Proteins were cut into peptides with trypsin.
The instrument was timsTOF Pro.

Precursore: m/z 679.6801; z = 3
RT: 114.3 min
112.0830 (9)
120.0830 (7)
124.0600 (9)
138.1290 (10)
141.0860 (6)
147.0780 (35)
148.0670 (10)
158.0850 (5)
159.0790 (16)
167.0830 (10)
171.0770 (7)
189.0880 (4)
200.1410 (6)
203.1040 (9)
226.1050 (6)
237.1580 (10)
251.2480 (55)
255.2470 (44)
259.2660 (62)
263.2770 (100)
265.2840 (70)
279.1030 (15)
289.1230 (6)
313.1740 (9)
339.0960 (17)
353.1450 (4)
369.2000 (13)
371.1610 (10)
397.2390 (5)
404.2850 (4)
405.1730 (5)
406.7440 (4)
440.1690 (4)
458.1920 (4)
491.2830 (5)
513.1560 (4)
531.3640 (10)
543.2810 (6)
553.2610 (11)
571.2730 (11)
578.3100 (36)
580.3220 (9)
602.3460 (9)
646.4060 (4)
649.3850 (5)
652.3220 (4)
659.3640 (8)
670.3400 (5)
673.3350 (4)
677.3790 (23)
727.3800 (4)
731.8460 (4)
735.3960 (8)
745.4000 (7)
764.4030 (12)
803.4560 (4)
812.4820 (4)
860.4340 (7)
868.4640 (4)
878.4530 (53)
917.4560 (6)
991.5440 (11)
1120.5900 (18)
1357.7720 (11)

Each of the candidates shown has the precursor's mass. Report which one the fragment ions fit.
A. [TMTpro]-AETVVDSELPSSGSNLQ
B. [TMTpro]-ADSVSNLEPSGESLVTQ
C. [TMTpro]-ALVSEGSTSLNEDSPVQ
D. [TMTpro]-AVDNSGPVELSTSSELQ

Answer: B

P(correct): 99%
What each peak is:
m/z 147.0780: y1+
m/z 491.2830: b2+
m/z 571.2730: int PSGESL
m/z 578.3100: b3+
m/z 649.3850: a4+
m/z 659.3640: b4-H2O+
m/z 677.3790: b4+
m/z 764.4030: b5+
m/z 860.4340: b6-H2O+
m/z 878.4530: b6+
m/z 917.4560: y9+
m/z 991.5440: b7+
m/z 1120.5900: b8+